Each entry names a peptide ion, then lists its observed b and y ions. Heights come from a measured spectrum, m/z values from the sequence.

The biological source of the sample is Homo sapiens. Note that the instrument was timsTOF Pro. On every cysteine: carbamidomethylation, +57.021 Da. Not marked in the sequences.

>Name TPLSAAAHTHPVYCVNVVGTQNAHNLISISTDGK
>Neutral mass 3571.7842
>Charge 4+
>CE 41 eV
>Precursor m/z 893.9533
312.192(73) [b3]
319.161(58) [y3]
541.298(44) [b6]
542.780(52) [b11++]
592.817(100) [y11++]
673.846(46) [b13++]
707.357(20) [y7]
820.441(13) [y8]
860.417(58) [b16++]
909.951(99) [b17++]
933.525(41) [y9]
959.486(45) [b18++]
987.501(43) [b10]
1184.627(37) [y11]

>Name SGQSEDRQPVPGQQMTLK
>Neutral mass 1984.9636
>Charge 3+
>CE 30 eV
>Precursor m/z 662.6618
444.694(64) [b8++]
492.285(42) [y4]
493.220(87) [b9++]
542.755(59) [b10++]
591.281(52) [b11++]
760.322(33) [b7]
805.424(34) [y7]
813.370(25) [b15++]
813.917(60) [y14++]
888.381(63) [b8]
902.476(100) [y8]
1001.545(47) [y9]
1084.502(30) [b10]

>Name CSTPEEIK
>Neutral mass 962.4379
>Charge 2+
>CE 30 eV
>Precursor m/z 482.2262
248.070(40) [b2]
260.197(75) [y2]
349.118(47) [b3]
389.239(59) [y3]
518.282(34) [y4]
615.335(36) [y5]
704.256(36) [b6]
716.383(100) [y6]
803.415(80) [y7]
817.340(27) [b7]

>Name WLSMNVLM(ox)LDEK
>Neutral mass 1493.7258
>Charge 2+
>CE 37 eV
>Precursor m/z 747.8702
300.171(30) [b2]
387.203(100) [b3]
504.266(70) [y4]
651.302(32) [y5]
764.386(60) [y6]
844.439(36) [b7]
863.454(25) [y7]
977.497(34) [y8]
1108.538(20) [y9]
1195.570(28) [y10]

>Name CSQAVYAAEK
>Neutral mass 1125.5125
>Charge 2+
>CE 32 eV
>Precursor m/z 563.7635
248.070(8) [b2]
276.155(20) [y2]
347.193(34) [y3]
376.129(33) [b3]
418.230(57) [y4]
447.166(23) [b4]
546.234(15) [b5]
581.293(100) [y5]
680.361(72) [y6]
709.297(8) [b6]
751.398(94) [y7]
780.334(20) [b7]
851.372(9) [b8]
879.457(44) [y8]
966.489(26) [y9]

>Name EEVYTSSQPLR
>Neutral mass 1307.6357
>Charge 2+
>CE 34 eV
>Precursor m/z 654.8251
259.092(78) [b2]
358.161(45) [b3]
385.256(53) [y3]
513.314(41) [y4]
521.224(64) [b4]
600.346(59) [y5]
687.378(26) [y6]
709.304(100) [b6]
788.426(20) [y7]
951.489(28) [y8]
1050.558(5) [y9]

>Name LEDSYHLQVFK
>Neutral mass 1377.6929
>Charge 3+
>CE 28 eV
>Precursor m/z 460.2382
294.181(67) [y2]
386.229(52) [y6++]
393.250(54) [y3]
511.277(100) [y8++]
568.790(48) [y9++]
633.312(86) [y10++]
634.392(49) [y5]
745.315(92) [b6]
771.451(52) [y6]
934.515(56) [y7]
986.458(46) [b8]
1021.547(23) [y8]

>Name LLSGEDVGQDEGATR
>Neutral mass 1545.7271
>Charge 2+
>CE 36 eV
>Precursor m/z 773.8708
314.207(63) [b3]
347.204(68) [y3]
404.225(80) [y4]
500.271(84) [b5]
533.268(76) [y5]
615.298(60) [b6]
648.295(65) [y6]
776.353(100) [y7]
833.375(68) [y8]
932.443(77) [y9]
1014.474(68) [b10]
1047.470(73) [y10]
1233.534(78) [y12]
1320.566(78) [y13]